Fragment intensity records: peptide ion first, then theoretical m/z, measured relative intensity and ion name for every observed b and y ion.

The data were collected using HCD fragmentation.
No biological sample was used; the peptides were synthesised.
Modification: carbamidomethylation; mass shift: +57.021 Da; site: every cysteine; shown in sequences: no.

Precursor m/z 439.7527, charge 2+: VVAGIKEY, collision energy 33
182.081  100 = y1;
199.144  899 = b2;
270.181  70 = b3;
311.124  30 = y2;
327.203  40 = b4;
340.684  30 = y6^2;
439.219  999 = y3;
552.303  110 = y4;
609.324  250 = y5;
680.361  979 = y6;
779.430  170 = y7

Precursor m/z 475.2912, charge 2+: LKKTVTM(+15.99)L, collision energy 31
132.102  230 = y1;
242.186  450 = b2;
279.137  410 = y2;
380.185  330 = y3;
409.744  230 = b7^2;
418.749  180 = y7^2;
570.397  230 = b5;
671.445  180 = b6;
708.396  999 = y6;
818.480  200 = b7;
836.491  639 = y7

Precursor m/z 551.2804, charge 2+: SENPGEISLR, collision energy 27
175.119  20 = y1;
217.082  410 = b2;
288.203  20 = y2;
331.125  160 = b3;
375.235  100 = y3;
386.222  400 = y7^2;
443.243  360 = y8^2;
488.319  110 = y4;
614.242  20 = b6;
617.362  50 = y5;
674.383  140 = y6;
771.436  999 = y7;
885.479  270 = y8